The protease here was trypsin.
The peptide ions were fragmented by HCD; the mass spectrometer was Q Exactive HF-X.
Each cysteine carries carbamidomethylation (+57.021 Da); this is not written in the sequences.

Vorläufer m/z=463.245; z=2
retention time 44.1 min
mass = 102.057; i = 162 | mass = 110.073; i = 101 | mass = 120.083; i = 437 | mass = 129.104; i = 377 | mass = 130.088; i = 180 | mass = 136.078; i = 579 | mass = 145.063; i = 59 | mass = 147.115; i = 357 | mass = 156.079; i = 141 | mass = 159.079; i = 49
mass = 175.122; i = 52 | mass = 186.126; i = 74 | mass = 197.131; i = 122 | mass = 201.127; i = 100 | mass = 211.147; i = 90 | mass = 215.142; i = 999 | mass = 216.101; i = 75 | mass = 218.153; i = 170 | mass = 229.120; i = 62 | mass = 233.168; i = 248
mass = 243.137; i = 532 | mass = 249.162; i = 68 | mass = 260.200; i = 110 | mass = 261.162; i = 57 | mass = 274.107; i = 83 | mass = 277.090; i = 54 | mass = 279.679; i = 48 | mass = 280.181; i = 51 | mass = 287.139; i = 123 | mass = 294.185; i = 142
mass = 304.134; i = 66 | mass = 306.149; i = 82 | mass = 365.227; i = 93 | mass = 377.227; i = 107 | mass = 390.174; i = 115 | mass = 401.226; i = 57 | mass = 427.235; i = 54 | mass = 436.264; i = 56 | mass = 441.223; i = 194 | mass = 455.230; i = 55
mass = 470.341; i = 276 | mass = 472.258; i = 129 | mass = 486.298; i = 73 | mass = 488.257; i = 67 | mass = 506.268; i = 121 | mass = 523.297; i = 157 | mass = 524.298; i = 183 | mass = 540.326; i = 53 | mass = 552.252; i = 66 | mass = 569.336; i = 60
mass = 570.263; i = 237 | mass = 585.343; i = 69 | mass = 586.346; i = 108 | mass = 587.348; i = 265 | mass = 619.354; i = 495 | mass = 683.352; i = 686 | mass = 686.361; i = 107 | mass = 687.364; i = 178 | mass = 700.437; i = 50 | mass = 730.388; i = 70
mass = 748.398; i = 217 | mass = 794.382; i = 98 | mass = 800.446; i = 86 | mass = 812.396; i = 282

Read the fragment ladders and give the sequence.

Neutral precursor mass: 924.475 Da, from m/z 463.245 at charge 2+.

Stepping through the y ions from the C-terminus, beginning from water plus a proton (19.018):
y1 147.115: +128.097 = K
y2 294.185: +147.070 = F
y3 441.223: +147.038 = M(+15.99)
y4 570.263: +129.040 = E
y5 683.352: +113.089 = L/I
y6 812.396: +129.044 = E
Step from the final y ion to the whole peptide (MH+): 113.09 = L/I

Sequence matched: LEIEM(ox)FK (theoretical mass 924.463 Da). Note that the steps do not separate L from I.

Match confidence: 0.99
Fragment ions: 102.057 imm E, 120.083 imm F, 129.104 y1-H2O, 130.088 y1-NH3, 147.115 y1, 215.142 a2, 243.137 b2, 294.185 y2, 390.174 IEM(ox) internal, 441.223 y3, 506.268 y4-CH4SO, 552.252 y4-H2O, 570.263 y4, 619.354 y5-CH4SO, 683.352 y5, 748.398 y6-CH4SO, 794.382 y6-H2O, 812.396 y6
Further peaks fit a co-eluting peptide: GKSQAILYSAFAK/3 at m/z 461.93, with 186.126 b2, 218.153 y2, 436.264 y4, 472.258 b5, 523.297 y5, 585.343 b6, 686.361 y6